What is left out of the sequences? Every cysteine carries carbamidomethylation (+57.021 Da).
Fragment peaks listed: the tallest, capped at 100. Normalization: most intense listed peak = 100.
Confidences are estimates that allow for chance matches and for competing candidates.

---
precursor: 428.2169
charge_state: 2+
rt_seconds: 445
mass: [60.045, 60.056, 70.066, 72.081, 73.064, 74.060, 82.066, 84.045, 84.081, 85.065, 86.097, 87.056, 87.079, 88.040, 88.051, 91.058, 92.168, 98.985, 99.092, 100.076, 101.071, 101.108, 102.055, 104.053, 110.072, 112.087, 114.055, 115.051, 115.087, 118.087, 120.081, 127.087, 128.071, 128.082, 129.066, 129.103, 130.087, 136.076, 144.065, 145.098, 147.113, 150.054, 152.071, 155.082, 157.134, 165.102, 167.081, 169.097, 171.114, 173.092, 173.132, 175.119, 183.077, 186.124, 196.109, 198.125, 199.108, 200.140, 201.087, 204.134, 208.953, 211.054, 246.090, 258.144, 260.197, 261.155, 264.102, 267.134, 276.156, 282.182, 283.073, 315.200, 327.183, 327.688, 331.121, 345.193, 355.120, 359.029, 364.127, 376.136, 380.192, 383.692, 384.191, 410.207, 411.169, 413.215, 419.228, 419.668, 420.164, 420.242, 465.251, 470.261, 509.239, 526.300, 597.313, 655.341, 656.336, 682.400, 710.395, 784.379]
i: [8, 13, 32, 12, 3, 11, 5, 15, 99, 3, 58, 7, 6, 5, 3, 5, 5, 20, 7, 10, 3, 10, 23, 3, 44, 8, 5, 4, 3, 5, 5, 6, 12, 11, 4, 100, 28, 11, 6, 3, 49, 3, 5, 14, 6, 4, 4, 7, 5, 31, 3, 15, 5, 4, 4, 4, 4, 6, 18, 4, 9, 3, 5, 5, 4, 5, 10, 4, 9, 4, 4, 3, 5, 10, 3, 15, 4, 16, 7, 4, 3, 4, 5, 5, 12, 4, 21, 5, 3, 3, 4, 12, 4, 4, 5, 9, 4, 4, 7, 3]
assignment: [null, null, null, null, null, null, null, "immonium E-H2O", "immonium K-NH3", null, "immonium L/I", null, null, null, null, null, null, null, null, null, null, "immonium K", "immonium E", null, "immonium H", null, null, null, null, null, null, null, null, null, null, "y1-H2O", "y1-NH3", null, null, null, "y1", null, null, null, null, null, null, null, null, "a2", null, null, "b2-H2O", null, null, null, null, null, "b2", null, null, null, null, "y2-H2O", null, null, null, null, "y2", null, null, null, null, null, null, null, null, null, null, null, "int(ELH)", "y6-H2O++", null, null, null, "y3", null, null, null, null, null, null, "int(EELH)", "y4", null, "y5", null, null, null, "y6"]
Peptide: AEELHEK
How sure: 99%
Calculated mass: 854.4134 Da | Precursor mass error: +6.8 ppm | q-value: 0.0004 | Stretches of unproven order: none

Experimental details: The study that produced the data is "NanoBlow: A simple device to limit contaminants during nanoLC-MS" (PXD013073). Origin (species): Mus musculus. For digestion, trypsin was used. The fragmentation method was HCD, and the measurements were made on Q Exactive.